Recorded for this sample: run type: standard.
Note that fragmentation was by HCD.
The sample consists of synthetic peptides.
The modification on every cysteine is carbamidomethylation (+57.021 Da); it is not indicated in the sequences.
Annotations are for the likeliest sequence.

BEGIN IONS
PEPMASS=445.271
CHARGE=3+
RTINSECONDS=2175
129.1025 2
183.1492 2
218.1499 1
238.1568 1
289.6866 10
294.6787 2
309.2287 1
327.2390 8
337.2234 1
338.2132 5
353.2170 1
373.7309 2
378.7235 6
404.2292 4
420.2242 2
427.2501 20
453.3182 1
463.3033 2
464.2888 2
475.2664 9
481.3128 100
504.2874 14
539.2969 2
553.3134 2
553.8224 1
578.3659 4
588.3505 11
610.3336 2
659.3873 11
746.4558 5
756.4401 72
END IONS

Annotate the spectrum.
481.3128 b5+
756.4401 y7+
427.2501 y8++
504.2874 y10++
659.3873 y6+
588.3505 y5+
289.6866 b6++
475.2664 y4+
327.2390 b3+
378.7235 y7++
338.2132 b7++
746.4558 b8+
578.3659 b6+
404.2292 y3+
420.2242 int PGPPA
464.2888 b5-NH3+
294.6787 y5++
129.1025 y1-H2O+
539.2969 int PALAW
610.3336 int PALAWA
463.3033 b5-H2O+
373.7309 b8++
453.3182 a5+
553.8224 y11++
309.2287 b3-H2O+
218.1499 y2+
353.2170 int VVPG

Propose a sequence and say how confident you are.
KVVPGPPALAWAK (very strong, 99%)

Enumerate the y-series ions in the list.
y2, y3, y4, y5, y6, y7, y8, y10 and y11.

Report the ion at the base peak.
m/z 481.3128 is assigned as b5+, that is, the first 5 residues (KVVPG), charge 1+.

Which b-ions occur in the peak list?
b3, b5, b6, b7 and b8.

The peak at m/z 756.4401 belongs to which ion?
m/z 756.4401: y7+, the last 7 residues (PALAWAK), charge 1+.